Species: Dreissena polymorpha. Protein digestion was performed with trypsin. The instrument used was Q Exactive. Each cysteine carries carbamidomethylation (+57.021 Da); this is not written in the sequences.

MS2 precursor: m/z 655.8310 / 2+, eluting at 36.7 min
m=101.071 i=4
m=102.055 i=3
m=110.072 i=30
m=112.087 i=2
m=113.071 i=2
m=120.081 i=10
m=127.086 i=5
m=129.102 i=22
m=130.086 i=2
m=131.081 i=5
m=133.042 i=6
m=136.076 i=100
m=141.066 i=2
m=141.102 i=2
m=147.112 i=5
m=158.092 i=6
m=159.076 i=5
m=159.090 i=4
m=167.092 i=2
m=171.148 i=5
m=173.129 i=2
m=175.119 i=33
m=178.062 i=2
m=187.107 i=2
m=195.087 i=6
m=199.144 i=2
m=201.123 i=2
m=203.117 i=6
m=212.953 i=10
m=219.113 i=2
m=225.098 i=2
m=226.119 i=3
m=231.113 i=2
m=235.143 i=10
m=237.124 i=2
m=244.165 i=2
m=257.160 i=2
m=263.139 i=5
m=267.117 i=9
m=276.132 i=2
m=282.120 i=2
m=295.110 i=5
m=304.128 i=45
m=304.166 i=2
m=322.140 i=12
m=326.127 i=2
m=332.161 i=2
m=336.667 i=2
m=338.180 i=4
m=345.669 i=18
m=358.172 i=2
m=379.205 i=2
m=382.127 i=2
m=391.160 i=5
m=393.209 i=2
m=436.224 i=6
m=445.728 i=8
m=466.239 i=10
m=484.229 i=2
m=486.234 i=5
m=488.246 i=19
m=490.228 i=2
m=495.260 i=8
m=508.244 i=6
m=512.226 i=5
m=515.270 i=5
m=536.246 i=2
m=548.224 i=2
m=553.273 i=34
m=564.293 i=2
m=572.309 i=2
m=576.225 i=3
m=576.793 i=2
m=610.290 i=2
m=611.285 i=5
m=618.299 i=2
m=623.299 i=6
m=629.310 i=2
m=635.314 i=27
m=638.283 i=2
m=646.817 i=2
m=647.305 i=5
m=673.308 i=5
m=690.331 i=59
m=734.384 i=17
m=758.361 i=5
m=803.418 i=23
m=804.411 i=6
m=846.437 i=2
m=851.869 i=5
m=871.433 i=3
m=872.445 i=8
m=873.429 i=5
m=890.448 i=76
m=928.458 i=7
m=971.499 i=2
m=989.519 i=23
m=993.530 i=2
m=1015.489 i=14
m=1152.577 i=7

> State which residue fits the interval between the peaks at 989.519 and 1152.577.
The match is tyrosine (Y): gap 163.058, residue mass 163.063.

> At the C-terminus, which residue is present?
Arginine (R)

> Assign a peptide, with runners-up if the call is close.
GTYVSIHSSGFR
Confidence: 0.99

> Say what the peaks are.
110.072 -> imm(H), 112.087 -> imm(R-NH3), 120.081 -> imm(F), 131.081 -> a2, 136.076 -> imm(Y), 141.066 -> b2-H2O, 158.092 -> y1-NH3, 159.076 -> b2, 173.129 -> int(SI-CO), 175.119 -> y1, 187.107 -> int(VS), 201.123 -> int(SI), 225.098 -> int(HS), 235.143 -> int(YV-CO), 263.139 -> int(YV), 304.128 -> b3-H2O, 322.140 -> b3, 336.667 -> y6-H2O^2+, 338.180 -> int(SIH), 345.669 -> y6^2+, 379.205 -> y3, 393.209 -> y7-H2O^2+, 445.728 -> y8^2+, 466.239 -> y4, 486.234 -> b10-H2O^2+, 490.228 -> b5-H2O, 495.260 -> y9^2+, 508.244 -> b5, 536.246 -> y5-NH3, 553.273 -> y5, 576.793 -> y10^2+, 646.817 -> precursor-H2O^2+, 673.308 -> y6-NH3, 690.331 -> y6, 803.418 -> y7, 872.445 -> y8-H2O, 873.429 -> y8-NH3, 890.448 -> y8, 971.499 -> y9-H2O, 989.519 -> y9, 1152.577 -> y10

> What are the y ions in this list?
y1, y3, y4, y5, y6, y7, y8, y9 and y10.

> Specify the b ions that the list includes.
b2, b3 and b5.